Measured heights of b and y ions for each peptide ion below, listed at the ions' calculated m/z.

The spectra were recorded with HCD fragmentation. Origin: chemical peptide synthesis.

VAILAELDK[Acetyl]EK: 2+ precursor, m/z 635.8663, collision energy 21
874.45 | 100 [y7]
987.54 | 66 [y8]
284.20 | 56 [b3]
803.41 | 56 [y6]
550.81 | 49 [y9^2+]
397.28 | 31 [b4]
561.29 | 27 [y4]
674.37 | 25 [y5]
468.32 | 22 [b5]
171.11 | 21 [b2]
1100.62 | 18 [y9]
597.36 | 16 [b6]
710.44 | 12 [b7]
446.26 | 7 [y3]
494.27 | 7 [y8^2+]
147.11 | 6 [y1]
1124.62 | 6 [b10]
1171.66 | 6 [y10]
276.16 | 4 [y2]
586.33 | 4 [y10^2+]
825.47 | 4 [b8]
995.58 | 4 [b9]
498.29 | 2 [b9^2+]

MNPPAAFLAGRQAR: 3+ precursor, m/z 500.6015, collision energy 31
627.86 | 100 [y12^2+]
579.33 | 64 [y11^2+]
246.09 | 12 [b2]
530.80 | 11 [y10^2+]
684.88 | 11 [y13^2+]
495.29 | 5 [y9^2+]
175.12 | 2 [y1]
459.77 | 1 [y8^2+]

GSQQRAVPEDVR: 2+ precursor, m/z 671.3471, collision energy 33
274.19 | 100 [y2]
1068.51 | 70 [b10]
175.12 | 8 [y1]
615.31 | 8 [y5]
727.38 | 7 [b7]
785.42 | 4 [y7]
953.48 | 4 [b9]
389.21 | 3 [y3]
557.28 | 2 [b5]
714.38 | 2 [y6]
1167.58 | 2 [b11]
628.32 | 1 [b6]

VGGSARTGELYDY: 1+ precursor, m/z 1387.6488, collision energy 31
1206.57 | 100 [b12]
815.40 | 18 [b9]
528.29 | 12 [b6]
1091.55 | 4 [b11]
1231.56 | 4 [y11]
629.34 | 3 [b7]
372.19 | 2 [b5]
686.36 | 2 [b8]
860.37 | 2 [y7]
928.48 | 2 [b10]
1016.47 | 2 [y8]

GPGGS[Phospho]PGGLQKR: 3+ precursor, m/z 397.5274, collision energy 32
378.23 | 100 [y7^2+]
658.40 | 39 [y6]
601.38 | 37 [y5]
755.45 | 24 [y7]
175.12 | 23 [y1]
431.27 | 21 [y3]
155.08 | 17 [b2]
303.21 | 9 [y2]
301.19 | 8 [y5^2+]
212.10 | 6 [b3]
329.70 | 6 [y6^2+]
544.36 | 6 [y4]
518.75 | 4 [y10^2+]
269.12 | 3 [b4]
272.68 | 2 [y4^2+]
436.12 | 2 [b5]

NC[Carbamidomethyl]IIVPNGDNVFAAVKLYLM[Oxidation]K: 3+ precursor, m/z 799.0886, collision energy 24
898.47 | 100 [y16^2+]
948.01 | 35 [y17^2+]
388.16 | 32 [b3]
275.08 | 28 [b2]
1004.55 | 26 [y18^2+]
501.25 | 23 [b4]
600.32 | 12 [b5]
1061.09 | 11 [y19^2+]
849.95 | 2 [y15^2+]
1199.69 | 2 [y10]
294.15 | 1 [y2]
570.30 | 1 [y4]
811.47 | 1 [y6]
1052.62 | 1 [y9]

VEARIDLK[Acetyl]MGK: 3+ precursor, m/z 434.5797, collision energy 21
601.83 | 100 [y10^2+]
537.31 | 99 [y9^2+]
229.12 | 11 [b2]
335.17 | 3 [y3]
505.28 | 3 [y4]
204.13 | 2 [y2]
342.69 | 2 [b6^2+]
456.26 | 2 [b4]
501.79 | 2 [y8^2+]
618.36 | 2 [y5]
684.37 | 2 [b6]
147.11 | 1 [y1]
484.28 | 1 [b8^2+]

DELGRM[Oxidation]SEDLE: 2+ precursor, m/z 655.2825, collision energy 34
245.08 | 100 [b2]
1049.42 | 89 [b9]
148.06 | 88 [y1]
805.35 | 41 [b7]
261.14 | 36 [y2]
403.18 | 30 [b7^2+]
934.39 | 21 [b8]
952.40 | 15 [y8]
358.16 | 9 [b3]
571.28 | 9 [b5]
525.21 | 8 [b9^2+]
1162.50 | 8 [b10]
1065.49 | 7 [y9]
718.32 | 5 [b6]
376.17 | 2 [y3]
467.70 | 2 [b8^2+]
895.38 | 1 [y7]

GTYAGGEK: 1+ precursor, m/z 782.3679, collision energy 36
390.20 | 100 [y4]
461.24 | 79 [y5]
333.18 | 48 [y3]
624.30 | 41 [y6]
322.14 | 17 [b3]
147.11 | 10 [y1]
276.16 | 9 [y2]
636.26 | 9 [b7]
450.20 | 7 [b5]
725.35 | 7 [y7]

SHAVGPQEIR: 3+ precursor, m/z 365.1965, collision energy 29
452.23 | 100 [b5]
417.25 | 64 [y3]
175.12 | 62 [y1]
288.20 | 62 [y2]
225.10 | 55 [b2]
296.14 | 51 [b3]
545.30 | 31 [y4]
395.20 | 14 [b4]
321.68 | 11 [y5^2+]

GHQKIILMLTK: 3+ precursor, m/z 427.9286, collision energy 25
605.37 | 100 [y5]
492.29 | 70 [y4]
718.45 | 45 [y6]
339.21 | 42 [b6^2+]
195.09 | 41 [b2]
564.33 | 36 [b5]
282.67 | 32 [b5^2+]
248.16 | 31 [y2]
361.24 | 29 [y3]
451.24 | 28 [b4]
147.11 | 20 [y1]
677.41 | 19 [b6]
323.15 | 17 [b3]
395.75 | 16 [b7^2+]
544.35 | 11 [y9^2+]
461.27 | 9 [b8^2+]
303.19 | 7 [y5^2+]
359.73 | 7 [y6^2+]
517.81 | 6 [b9^2+]
831.54 | 6 [y7]
790.49 | 4 [b7]
921.53 | 4 [b8]
480.32 | 3 [y8^2+]
568.34 | 3 [b10^2+]
226.12 | 2 [b4^2+]
246.65 | 2 [y4^2+]

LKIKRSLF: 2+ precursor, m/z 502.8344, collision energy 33
763.48 | 100 [y6]
446.29 | 43 [y7^2+]
650.40 | 35 [y5]
242.19 | 18 [b2]
166.09 | 12 [y1]
420.29 | 11 [b7^2+]
891.58 | 10 [y7]
522.30 | 9 [y4]
355.27 | 7 [b3]
363.75 | 3 [b6^2+]
382.24 | 3 [y6^2+]
726.50 | 3 [b6]
839.58 | 1 [b7]

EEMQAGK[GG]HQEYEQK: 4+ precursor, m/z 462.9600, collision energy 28
666.32 | 100 [y10^2+]
481.22 | 92 [y7^2+]
444.55 | 69 [y10^3+]
530.92 | 59 [y12^3+]
630.80 | 54 [y9^2+]
401.86 | 36 [y8^3+]
602.29 | 31 [y8^2+]
567.28 | 28 [y4]
275.17 | 24 [y2]
420.87 | 19 [y9^3+]
730.35 | 19 [y11^2+]
696.32 | 17 [y5]
147.11 | 16 [y1]
487.24 | 15 [y11^3+]
824.38 | 11 [y6]
259.09 | 10 [b2]
404.21 | 9 [y3]
961.44 | 9 [y7]
412.69 | 8 [y6^2+]
641.78 | 5 [b10^2+]
513.23 | 3 [b8^2+]
284.14 | 2 [y4^2+]
573.93 | 2 [y13^3+]

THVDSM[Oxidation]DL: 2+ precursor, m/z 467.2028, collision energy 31
239.11 | 100 [b2]
802.30 | 58 [b7]
132.10 | 56 [y1]
540.24 | 55 [b5]
338.18 | 48 [b3]
247.13 | 40 [y2]
453.21 | 35 [b4]
687.28 | 21 [b6]